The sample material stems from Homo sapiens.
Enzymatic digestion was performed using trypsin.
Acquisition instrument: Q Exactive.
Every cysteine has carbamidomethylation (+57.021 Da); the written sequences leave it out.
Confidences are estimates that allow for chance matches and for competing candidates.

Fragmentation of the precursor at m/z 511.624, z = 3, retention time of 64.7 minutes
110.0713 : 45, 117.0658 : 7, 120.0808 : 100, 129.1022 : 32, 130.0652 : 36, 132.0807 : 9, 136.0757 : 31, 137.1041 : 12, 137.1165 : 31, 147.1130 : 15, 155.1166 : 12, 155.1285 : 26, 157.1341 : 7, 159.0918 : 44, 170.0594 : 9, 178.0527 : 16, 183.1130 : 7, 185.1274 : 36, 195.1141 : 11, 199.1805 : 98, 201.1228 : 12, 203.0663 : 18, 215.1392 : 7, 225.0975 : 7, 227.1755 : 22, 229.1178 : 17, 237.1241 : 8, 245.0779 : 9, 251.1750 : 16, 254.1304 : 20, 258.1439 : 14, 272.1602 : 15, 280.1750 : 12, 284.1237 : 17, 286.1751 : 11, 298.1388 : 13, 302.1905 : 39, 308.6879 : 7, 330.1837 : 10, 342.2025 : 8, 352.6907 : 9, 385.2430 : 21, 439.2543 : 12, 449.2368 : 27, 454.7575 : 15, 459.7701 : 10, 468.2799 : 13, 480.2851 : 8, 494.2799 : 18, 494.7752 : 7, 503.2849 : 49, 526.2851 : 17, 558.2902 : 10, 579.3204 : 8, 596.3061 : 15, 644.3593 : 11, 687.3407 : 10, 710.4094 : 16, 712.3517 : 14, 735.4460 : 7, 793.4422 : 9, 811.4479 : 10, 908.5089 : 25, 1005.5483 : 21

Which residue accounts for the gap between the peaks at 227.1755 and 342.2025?
The interval measures 115.0270 and matches aspartate (D), residue mass 115.0269.

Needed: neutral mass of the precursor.
Computed: 1531.850 Da. Method: (m/z − 1.00728) × 3.

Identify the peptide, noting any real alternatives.
  LLDSVPPTAISHFK[+8.0142]	99%

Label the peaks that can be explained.
y(1) +K[+8.0142] (155.1285), y(2) +F (302.1905), y(3) +H (439.2543), y(4) +S (526.2851), y(6) +AI (710.4094), y(7) +T (811.4479), y(8) +P (908.5089), y(8)++ (454.7575), y(9) +P (1005.5483), y(9)++ (503.2849), b(2) +LL (227.1755), b(3) +D (342.2025), y(1)-H2O (137.1165), y(7)-H2O (793.4422), y(9)-H2O++ (494.2799), y(9)-NH3++ (494.7752), a(2) (199.1805), int(AI-CO) (157.1341), int(IS-H2O) (183.1130), int(AI) (185.1274), int(PP) (195.1141), int(IS) (201.1228), int(DS) (203.0663), int(SH) (225.0975), int(LD) (229.1178), int(AIS) (272.1602), int(TAI) (286.1751), int(PPTAI) (480.2851), imm. H (110.0713), imm. F (120.0808)

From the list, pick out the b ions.
b2 and b3.